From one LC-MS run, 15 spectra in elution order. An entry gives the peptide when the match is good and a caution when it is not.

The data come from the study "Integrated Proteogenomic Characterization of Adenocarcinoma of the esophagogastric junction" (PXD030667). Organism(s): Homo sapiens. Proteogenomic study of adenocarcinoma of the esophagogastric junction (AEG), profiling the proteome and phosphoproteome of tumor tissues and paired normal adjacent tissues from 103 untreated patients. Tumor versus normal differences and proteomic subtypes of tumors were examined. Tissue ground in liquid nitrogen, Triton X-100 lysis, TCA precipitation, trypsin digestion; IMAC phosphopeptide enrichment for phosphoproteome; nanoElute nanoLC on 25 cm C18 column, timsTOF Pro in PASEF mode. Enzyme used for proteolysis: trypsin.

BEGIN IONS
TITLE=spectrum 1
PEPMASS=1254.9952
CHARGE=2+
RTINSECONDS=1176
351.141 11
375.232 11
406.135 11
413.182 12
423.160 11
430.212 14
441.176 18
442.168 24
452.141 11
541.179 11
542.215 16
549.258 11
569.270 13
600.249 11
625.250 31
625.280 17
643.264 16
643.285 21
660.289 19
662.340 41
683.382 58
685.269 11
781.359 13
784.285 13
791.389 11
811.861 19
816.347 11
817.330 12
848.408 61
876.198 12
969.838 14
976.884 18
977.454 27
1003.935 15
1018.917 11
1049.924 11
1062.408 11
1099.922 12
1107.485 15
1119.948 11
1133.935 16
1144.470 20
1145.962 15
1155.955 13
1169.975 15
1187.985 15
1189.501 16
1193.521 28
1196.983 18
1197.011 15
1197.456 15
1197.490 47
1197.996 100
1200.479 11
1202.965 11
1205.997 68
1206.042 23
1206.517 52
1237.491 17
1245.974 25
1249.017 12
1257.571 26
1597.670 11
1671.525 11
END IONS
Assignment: NQSGATTSSGDT[+79.9663]ESEEGEGETTVR
ID confidence: 0.65
Lower-ranked matches: NQSGATTSS[+79.9663]GDTESEEGEGETTVR - 0.15; NQSGATTS[+79.9663]SGDTESEEGEGETTVR - 0.05
Source protein: Solute carrier family 45 member 4 (SLC45A4, Q5BKX6)
Ion assignments for the first candidate: y3 at 375.232 | b5-NH3 at 441.176 | b6-NH3 at 542.215 | b7-NH3 at 643.264 | b7 at 660.289 | y6 at 662.340 | y7 at 791.389 | b9-H2O at 816.347 | b9-NH3 at 817.330 | y8 at 848.408 | y9 at 977.454 | y22^2+ at 1133.935 | y11 at 1193.521 | p-H3PO4^2+ at 1205.997 | p-H2O^2+ at 1245.974

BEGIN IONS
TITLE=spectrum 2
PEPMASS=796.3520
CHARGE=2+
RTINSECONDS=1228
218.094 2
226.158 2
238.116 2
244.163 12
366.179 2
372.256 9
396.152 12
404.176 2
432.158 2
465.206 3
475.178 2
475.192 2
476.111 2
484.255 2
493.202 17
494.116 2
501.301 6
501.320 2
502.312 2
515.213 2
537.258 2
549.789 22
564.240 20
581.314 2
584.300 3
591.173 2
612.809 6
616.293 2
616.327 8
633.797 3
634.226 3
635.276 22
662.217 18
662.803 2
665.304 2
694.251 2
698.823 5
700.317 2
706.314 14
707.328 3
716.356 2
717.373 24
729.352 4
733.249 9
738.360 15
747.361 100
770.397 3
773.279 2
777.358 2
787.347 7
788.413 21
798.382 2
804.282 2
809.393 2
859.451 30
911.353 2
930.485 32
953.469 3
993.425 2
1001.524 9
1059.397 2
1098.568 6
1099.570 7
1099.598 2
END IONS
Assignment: [-17.0265]-QGTGS[+79.9663]PAAAATDEKPK
ID confidence: 0.99
Lower-ranked matches: nothing close
Mods: cyclisation to pyroglutamate on the N-terminus and phosphorylation on S5; Source protein: Zinc finger protein ZFPM1 (ZFPM1, Q8IX07)
Ion assignments: y2 at 244.163 | y3 at 372.256 | b5-H3PO4 at 396.152 | b5-H2O at 476.111 | b6-H3PO4 at 493.202 | b5 at 494.116 | y4 at 501.301 | y11^2+ at 549.789 | b7-H3PO4 at 564.240 | y12-H3PO4^2+ at 584.300 | b6 at 591.173 | y13-H3PO4^2+ at 612.809 | y5 at 616.327 | b8-H3PO4 at 635.276 | b7 at 662.217 | b9-H3PO4 at 706.314 | y6 at 717.373 | b8 at 733.249 | p-H3PO4^2+ at 747.361 | y7-H2O at 770.397 | b10-H3PO4 at 777.358 | p-H2O^2+ at 787.347 | y7 at 788.413 | b9 at 804.282 | y8 at 859.451 | y9 at 930.485 | b12-H3PO4 at 993.425 | y10 at 1001.524 | y11 at 1098.568 | y11 M+1 at 1099.570

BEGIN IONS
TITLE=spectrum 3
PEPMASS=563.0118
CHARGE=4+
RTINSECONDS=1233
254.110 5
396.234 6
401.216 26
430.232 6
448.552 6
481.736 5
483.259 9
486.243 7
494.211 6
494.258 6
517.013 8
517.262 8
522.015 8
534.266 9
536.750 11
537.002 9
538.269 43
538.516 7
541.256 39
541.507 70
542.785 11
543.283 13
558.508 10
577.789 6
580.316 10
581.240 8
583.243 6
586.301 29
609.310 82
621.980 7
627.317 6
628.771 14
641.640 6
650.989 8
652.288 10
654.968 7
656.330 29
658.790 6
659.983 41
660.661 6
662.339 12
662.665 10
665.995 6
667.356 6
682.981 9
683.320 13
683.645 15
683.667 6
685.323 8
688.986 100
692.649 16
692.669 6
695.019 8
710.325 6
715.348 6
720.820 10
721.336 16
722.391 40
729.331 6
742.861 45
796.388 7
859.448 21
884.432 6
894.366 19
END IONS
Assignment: S[+79.9663]PSGLRSPSESPQHIAHPER
ID confidence: 0.75
Lower-ranked matches: SPS[+79.9663]GLRSPSESPQHIAHPER - 0.15; SPSGLRS[+79.9663]PSESPQHIAHPER - 0.10
Source protein: Zinc finger FYVE domain-containing protein 26 (ZFYVE26, Q68DK2)
Ion assignments for the first candidate: b3-H3PO4 at 254.110 | y3 at 401.216 | y7^2+ at 430.232 | y8^2+ at 494.258 | b11-H3PO4^2+ at 534.266 | y4 at 538.269 | p-H3PO4^4+ at 538.516 | y9^2+ at 542.785 | y9^2+ M+1 at 543.283 | p-H2O^4+ at 558.508 | y10-NH3^2+ at 577.789 | b6-H3PO4 at 580.316 | b11^2+ at 583.243 | y10^2+ at 586.301 | y5 at 609.310 | y18^3+ at 662.339 | b7-H3PO4 at 667.356 | y12-H2O^2+ at 685.323 | b14-H3PO4^2+ at 715.348 | y6 at 722.391 | y13^2+ at 742.861 | y7 at 859.448

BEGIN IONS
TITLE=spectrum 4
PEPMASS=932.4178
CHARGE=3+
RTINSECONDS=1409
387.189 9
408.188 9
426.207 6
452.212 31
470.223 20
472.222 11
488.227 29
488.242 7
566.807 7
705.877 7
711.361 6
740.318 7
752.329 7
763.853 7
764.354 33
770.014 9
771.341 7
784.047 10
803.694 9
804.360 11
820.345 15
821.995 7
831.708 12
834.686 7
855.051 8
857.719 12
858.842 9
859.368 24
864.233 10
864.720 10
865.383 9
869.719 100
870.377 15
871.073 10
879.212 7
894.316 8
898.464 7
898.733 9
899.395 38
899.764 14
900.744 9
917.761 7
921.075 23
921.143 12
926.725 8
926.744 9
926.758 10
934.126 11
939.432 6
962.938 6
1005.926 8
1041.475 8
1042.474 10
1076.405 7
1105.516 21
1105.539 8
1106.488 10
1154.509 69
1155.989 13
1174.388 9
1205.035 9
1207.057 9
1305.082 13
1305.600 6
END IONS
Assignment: TSPTTPEASATNSPC[+57.0215]TSKPAT[+79.9663]PAPSEK
ID confidence: 0.40
Lower-ranked matches: TSPTTPEASATNSPC[+57.0215]TSKPATPAPS[+79.9663]EK - 0.10
Ion assignments for the first candidate: b4 at 387.189 | b5-H2O at 470.223 | b5 at 488.242 | y7-H3PO4 at 711.361 | p-H3PO4^3+ at 899.764 | p-NH3^3+ at 926.744 | y19^2+ at 1005.926 | y20^2+ at 1041.475 | y22-H3PO4^2+ at 1105.516 | y10 at 1105.539 | y22^2+ at 1154.509 | y23^2+ at 1205.035

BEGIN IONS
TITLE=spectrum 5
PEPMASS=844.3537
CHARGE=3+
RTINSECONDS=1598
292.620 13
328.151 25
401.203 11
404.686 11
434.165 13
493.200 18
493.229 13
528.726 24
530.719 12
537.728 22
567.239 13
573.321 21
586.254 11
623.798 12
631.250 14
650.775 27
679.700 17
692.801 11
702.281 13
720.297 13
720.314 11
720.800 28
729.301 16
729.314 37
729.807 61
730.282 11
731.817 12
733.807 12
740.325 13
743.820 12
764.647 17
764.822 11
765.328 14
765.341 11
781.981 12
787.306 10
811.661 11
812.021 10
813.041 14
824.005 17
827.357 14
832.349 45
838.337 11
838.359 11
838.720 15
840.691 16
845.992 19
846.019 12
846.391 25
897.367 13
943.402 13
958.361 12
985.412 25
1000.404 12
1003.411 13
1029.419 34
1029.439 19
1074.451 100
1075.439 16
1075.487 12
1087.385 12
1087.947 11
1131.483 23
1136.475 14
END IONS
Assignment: HTGM[+15.9949]ASIDSSAPETTSDSS[+79.9663]PTLSR
ID confidence: 0.65
Lower-ranked matches: HTGM[+15.9949]ASIDSSAPETTSDSSPTLS[+79.9663]R - 0.10; HTGM[+15.9949]ASIDSSAPETTSDSSPT[+79.9663]LSR - 0.10; HTGM[+15.9949]ASIDSSAPETTSDS[+79.9663]SPTLSR - 0.05
Source protein: Zinc finger SWIM domain-containing protein 8 (ZSWIM8, A7E2V4)
Ion assignments for the first candidate: internal PET at 328.151 | b10-H2O^2+ at 493.200 | b11-H2O^2+ at 528.726 | b11^2+ at 537.728 | b12^2+ at 586.254 | internal PETTSD at 631.250 | b13^2+ at 650.775 | y13-H2O^2+ at 720.314 | y13-NH3^2+ at 720.800 | y13^2+ at 729.314 | y6 at 740.325 | y14^2+ at 764.822 | y14^2+ M+1 at 765.328 | y7 at 827.357 | p-H2O^3+ at 838.359 | b10-H2O at 985.412 | b10 at 1003.411 | y9 at 1029.419 | b11 at 1074.451

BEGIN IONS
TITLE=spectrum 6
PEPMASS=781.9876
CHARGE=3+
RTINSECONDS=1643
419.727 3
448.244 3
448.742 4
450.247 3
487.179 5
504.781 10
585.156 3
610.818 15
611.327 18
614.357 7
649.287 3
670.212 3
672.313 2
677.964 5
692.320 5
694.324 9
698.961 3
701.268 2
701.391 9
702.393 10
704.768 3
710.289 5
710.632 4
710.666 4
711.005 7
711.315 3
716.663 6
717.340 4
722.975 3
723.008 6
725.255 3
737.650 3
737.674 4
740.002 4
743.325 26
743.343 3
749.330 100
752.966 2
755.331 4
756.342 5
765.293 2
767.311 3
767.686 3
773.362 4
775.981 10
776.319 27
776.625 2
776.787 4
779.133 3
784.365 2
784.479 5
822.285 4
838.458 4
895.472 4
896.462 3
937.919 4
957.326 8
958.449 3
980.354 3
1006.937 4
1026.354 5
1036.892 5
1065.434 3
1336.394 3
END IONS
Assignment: TNSS[+79.9663]DSERS[+79.9663]PDLGHSTQIPR
ID confidence: 0.45
Lower-ranked matches: T[+79.9663]NSSDSERS[+79.9663]PDLGHSTQIPR - 0.30; TNS[+79.9663]SDSERS[+79.9663]PDLGHSTQIPR - 0.20
Source protein: Phosphofurin acidic cluster sorting protein 1 (PACS1, Q6VY07)
Ion assignments for the first candidate: y7^2+ at 419.727 | y8^2+ at 448.244 | b5-H3PO4 at 487.179 | y9^2+ at 504.781 | b5 at 585.156 | y11^2+ at 610.818 | y5 at 614.357 | y12^2+ at 694.324 | y6 at 701.391 | b13-H3PO4^2+ at 704.768 | y18^3+ at 710.289 | b12^2+ at 725.255 | p-H3PO4^3+ at 749.330 | p-H2O^3+ at 775.981 | p-NH3^3+ at 776.319 | b14^2+ at 822.285 | y7 at 838.458 | y8 at 895.472 | y16^2+ at 937.919 | b8 at 957.326 | b17^2+ at 980.354 | b9-H3PO4 at 1026.354 | b18^2+ at 1036.892 | b11 at 1336.394

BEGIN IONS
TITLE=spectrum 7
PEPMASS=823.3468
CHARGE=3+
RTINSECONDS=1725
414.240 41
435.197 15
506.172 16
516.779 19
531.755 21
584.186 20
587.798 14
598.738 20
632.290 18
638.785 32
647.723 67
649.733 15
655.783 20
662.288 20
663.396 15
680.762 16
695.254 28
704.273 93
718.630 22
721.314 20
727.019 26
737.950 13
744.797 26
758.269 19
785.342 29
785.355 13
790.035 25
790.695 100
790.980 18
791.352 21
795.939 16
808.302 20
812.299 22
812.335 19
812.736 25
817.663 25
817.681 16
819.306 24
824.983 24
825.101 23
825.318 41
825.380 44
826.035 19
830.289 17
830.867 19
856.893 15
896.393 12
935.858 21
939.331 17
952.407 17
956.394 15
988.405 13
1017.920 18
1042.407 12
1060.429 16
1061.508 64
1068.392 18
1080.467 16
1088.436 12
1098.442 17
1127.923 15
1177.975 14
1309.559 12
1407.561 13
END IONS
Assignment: LSGRS[+79.9663]C[+57.0215]S[+79.9663]EEKIPEDGSLNTTK
ID confidence: 0.60
Lower-ranked matches: LS[+79.9663]GRSC[+57.0215]S[+79.9663]EEKIPEDGSLNTTK - 0.15; LS[+79.9663]GRS[+79.9663]C[+57.0215]SEEKIPEDGSLNTTK - 0.15
Source protein: TGF-beta receptor type-2 (TGFBR2, P37173)
Ion assignments for the first candidate: b4 at 414.240 | y11^2+ at 587.798 | b10-H3PO4^2+ at 598.738 | b10^2+ at 647.723 | b11-H2O^2+ at 695.254 | b11^2+ at 704.273 | p-H3PO4^3+ at 790.695 | b13-H2O^2+ at 808.302 | p-NH3^3+ at 817.681 | b8-H3PO4 at 939.331 | b18^2+ at 1060.429 | y10 at 1061.508 | b9-H3PO4 at 1068.392 | y20^2+ at 1177.975 | b11-H3PO4 at 1309.559 | b11 at 1407.561

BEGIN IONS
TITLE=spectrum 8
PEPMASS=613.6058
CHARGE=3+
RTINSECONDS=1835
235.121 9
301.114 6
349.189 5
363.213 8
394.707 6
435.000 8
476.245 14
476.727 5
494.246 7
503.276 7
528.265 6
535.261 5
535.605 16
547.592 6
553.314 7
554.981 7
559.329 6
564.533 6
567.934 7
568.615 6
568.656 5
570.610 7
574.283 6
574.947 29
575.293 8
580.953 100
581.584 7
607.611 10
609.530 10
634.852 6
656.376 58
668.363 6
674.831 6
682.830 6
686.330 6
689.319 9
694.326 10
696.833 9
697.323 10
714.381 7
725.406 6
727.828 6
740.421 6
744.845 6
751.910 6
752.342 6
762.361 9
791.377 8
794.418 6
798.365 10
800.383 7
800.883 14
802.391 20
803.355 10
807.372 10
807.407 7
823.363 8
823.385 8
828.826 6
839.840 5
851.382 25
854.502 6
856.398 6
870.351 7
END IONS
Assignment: HPTGNS[+79.9663]ITKS[+79.9663]PPLMAK
ID confidence: 0.70
Lower-ranked matches: HPTGNSIT[+79.9663]KS[+79.9663]PPLMAK - 0.20
Source protein: DENN domain-containing protein 4C (DENND4C, Q5VZ89)
Ion assignments for the first candidate: b2 at 235.121 | y3 at 349.189 | y8^2+ at 476.245 | y5 at 559.329 | y15^3+ at 567.934 | p-H3PO4^3+ at 580.953 | p-H2O^3+ at 607.611 | y6 at 656.376 | y12-H3PO4^2+ at 674.831 | b13-H3PO4^2+ at 696.833 | y7-H3PO4 at 725.406 | y13^2+ at 752.342 | b14-H3PO4^2+ at 762.361 | y15-H3PO4^2+ at 802.391 | y7 at 823.385 | y15^2+ at 851.382 | b8-H2O at 870.351

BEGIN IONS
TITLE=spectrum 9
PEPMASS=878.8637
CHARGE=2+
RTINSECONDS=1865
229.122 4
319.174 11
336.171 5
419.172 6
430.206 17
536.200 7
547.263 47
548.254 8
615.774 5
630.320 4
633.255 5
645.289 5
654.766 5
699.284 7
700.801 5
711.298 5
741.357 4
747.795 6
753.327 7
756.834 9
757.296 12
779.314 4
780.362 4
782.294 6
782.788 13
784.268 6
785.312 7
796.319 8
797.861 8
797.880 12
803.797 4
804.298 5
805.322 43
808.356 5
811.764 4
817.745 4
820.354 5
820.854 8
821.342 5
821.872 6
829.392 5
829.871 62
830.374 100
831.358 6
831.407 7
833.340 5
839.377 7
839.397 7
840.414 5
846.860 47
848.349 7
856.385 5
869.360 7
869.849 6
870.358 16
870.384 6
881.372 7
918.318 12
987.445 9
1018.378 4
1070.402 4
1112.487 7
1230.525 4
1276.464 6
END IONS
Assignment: FPQGPPSQM[+15.9949]GS[+79.9663]PMGSR
ID confidence: 0.90
Lower-ranked matches: nothing close
Mods: oxidation on M9 and phosphorylation on S11; Source protein: Paraspeckle component 1 (PSPC1, Q8WXF1)
Ion assignments: y3 at 319.174 | b4 at 430.206 | y5 at 547.263 | y14-H2O^2+ at 747.795 | y15-H2O^2+ at 796.319 | y15^2+ at 805.322 | p-H3PO4^2+ at 829.871 | p-H3PO4^2+ M+1 at 830.374 | b8 at 839.397 | p-CH4SO^2+ at 846.860 | p-H2O^2+ at 869.849 | y8 at 918.318 | b11-H3PO4 at 1112.487

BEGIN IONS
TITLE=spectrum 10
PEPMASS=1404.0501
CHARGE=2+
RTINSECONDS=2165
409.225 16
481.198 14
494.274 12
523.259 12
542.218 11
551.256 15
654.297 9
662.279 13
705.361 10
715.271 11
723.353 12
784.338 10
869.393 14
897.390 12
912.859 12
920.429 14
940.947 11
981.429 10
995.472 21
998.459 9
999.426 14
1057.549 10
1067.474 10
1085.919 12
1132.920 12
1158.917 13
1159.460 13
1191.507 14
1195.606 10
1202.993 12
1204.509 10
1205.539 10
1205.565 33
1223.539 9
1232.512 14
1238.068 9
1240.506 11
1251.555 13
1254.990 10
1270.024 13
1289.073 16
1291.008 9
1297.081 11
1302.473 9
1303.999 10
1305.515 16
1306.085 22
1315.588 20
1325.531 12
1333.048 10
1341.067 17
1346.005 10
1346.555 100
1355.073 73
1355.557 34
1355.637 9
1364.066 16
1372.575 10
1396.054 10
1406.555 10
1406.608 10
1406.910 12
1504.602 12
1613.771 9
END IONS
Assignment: SVC[+57.0215]GHLENTS[+79.9663]VGNS[+79.9663]PNPSSAENSFR
ID confidence: 0.85
Lower-ranked matches: nothing close
Mods: carbamidomethylation on C3, phosphorylation on S10 and phosphorylation on S14; Source protein: GRAM domain-containing protein 2B (GRAMD2B, Q96HH9)
Ion assignments: y3 at 409.225 | y4 at 523.259 | b6 at 654.297 | y6 at 723.353 | b8 at 897.390 | b9-NH3 at 981.429 | b9 at 998.459 | b10-H3PO4 at 1067.474 | y11 at 1205.565 | b12-H3PO4 at 1223.539 | y23-NH3^2+ at 1302.473 | p-H3PO4^2+ at 1355.073 | y12-NH3 at 1355.557 | y12 at 1372.575 | b14-H3PO4 at 1504.602

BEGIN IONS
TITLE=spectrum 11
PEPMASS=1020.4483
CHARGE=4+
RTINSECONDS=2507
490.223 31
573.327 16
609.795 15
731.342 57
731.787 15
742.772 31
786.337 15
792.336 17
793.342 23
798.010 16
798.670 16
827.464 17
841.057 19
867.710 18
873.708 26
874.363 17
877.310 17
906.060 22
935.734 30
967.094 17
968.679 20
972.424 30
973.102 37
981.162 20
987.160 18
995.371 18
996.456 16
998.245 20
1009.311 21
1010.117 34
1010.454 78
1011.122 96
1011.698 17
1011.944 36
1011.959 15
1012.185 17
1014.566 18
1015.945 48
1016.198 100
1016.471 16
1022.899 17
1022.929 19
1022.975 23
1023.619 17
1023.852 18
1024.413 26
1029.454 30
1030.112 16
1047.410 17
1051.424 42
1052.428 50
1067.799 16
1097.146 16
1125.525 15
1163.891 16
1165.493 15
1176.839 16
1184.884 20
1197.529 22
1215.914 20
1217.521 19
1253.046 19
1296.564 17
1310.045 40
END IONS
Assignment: EDSC[+57.0215]HRLS[+79.9663]PVKGEFHQEFQPEPSLLGDSTNSGEER
ID confidence: 0.50
Lower-ranked matches: EDS[+79.9663]C[+57.0215]HRLSPVKGEFHQEFQPEPSLLGDSTNSGEER - 0.10
Ion assignments for the first candidate: y4 at 490.223 | y14^2+ at 731.342 | y7 at 792.336 | b19^3+ at 798.010 | b24^3+ at 972.424 | b25^3+ at 1010.117 | b25^3+ M+1 at 1010.454 | p-H2O^4+ at 1015.945 | p-NH3^4+ at 1016.198 | y10 at 1051.424 | y10 M+1 at 1052.428

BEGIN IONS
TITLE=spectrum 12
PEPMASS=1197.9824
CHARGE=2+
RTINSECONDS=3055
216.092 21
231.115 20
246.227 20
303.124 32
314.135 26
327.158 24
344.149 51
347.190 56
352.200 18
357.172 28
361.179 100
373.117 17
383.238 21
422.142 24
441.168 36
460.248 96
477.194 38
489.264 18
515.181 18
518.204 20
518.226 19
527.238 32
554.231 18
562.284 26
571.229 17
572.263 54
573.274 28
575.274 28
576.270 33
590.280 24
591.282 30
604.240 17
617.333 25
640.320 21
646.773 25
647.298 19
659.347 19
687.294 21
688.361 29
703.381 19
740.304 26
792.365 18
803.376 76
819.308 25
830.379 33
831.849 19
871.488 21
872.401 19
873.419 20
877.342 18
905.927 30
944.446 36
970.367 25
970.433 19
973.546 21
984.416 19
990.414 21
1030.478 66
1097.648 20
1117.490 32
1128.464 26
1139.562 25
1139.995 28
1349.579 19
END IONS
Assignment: SQSSSLLDMGNM[+15.9949]SAS[+79.9663]DLDVADR
ID confidence: 0.65
Lower-ranked matches: SQSSSLLDM[+15.9949]GNMS[+79.9663]ASDLDVADR - 0.30
Source protein: Exocyst complex component 1 (EXOC1, Q9NV70)
Ion assignments for the first candidate: b2 at 216.092 | b3 at 303.124 | y3-NH3 at 344.149 | y3 at 361.179 | y4 at 460.248 | b5 at 477.194 | b6-H2O at 572.263 | y5 at 575.274 | b6 at 590.280 | y6 at 688.361 | y14-H3PO4^2+ at 740.304 | y7 at 803.376 | y8-H3PO4 at 872.401 | y8 at 970.367 | y10-H3PO4 at 1030.478 | y10 at 1128.464

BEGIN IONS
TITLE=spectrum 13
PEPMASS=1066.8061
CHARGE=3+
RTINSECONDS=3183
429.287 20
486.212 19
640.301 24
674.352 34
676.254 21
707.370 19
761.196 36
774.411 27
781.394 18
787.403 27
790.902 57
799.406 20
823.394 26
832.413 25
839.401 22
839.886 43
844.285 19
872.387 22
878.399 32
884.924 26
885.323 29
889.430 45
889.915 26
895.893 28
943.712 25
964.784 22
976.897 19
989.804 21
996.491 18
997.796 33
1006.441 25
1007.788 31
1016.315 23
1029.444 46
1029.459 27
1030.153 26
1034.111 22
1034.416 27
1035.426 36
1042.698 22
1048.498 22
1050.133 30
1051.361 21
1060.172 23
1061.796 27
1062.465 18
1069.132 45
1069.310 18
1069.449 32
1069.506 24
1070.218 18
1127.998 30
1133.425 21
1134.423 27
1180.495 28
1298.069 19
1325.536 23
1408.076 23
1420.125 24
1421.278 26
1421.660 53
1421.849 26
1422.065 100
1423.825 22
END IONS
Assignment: none found

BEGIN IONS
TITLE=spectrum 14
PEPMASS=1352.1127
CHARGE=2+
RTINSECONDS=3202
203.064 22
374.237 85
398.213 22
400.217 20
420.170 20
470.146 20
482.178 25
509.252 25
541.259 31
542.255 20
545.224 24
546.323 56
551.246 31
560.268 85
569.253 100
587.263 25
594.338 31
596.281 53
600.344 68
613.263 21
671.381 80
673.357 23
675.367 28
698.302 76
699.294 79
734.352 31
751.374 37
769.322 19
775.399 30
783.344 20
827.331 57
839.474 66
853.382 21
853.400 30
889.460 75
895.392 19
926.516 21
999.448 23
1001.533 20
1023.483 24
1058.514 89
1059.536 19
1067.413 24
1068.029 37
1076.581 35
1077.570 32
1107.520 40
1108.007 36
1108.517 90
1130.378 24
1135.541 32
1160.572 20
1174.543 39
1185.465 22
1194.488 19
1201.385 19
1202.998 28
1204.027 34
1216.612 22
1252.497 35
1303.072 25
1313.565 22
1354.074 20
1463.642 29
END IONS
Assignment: STVDSPPWQLESSDPAS[+79.9663]PAASQPLR
ID confidence: 0.90
Lower-ranked matches: nothing close
Mods: phosphorylation on S17; Source protein: Protein Daple (CCDC88C, Q9P219)
Ion assignments: internal PPWQ at 509.252 | b6-H2O at 569.253 | b6 at 587.263 | y5 at 600.344 | y6 at 671.381 | internal PPWQLE at 751.374 | y8 at 839.474 | y16^2+ at 853.400 | y20-H3PO4^2+ at 1058.514 | y11-H3PO4 at 1076.581 | y20^2+ at 1107.520 | y11 at 1174.543 | y14 at 1463.642

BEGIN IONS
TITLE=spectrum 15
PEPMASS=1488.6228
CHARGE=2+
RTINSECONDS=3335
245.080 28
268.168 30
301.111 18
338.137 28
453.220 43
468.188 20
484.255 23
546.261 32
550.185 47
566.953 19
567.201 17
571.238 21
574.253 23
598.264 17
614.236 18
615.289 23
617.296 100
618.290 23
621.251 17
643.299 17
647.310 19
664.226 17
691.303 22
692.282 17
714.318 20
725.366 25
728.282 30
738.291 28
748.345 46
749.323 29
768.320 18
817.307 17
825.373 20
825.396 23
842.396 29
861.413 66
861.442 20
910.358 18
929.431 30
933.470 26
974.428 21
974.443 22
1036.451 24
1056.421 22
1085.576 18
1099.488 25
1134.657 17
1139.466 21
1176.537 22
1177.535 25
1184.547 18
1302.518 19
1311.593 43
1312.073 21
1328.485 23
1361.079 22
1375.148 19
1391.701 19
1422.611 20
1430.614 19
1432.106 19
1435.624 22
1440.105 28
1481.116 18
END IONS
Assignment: QEPLGSDSEGVNC[+57.0215]LAY[+79.9663]DEAIMAQQDR
ID confidence: 0.25
Lower-ranked matches: QEPLGS[+79.9663]DSEGVNC[+57.0215]LAYDEAIMAQQDR - 0.15; QEPLGSDS[+79.9663]EGVNC[+57.0215]LAYDEAIMAQQDR - 0.15
Ion assignments for the first candidate: b3-NH3 at 338.137 | y4 at 546.261 | y5 at 617.296 | y6 at 748.345 | y7 at 861.413 | b11 at 1099.488 | y10 at 1176.537 | y10 M+1 at 1177.535 | y23-H2O^2+ at 1302.518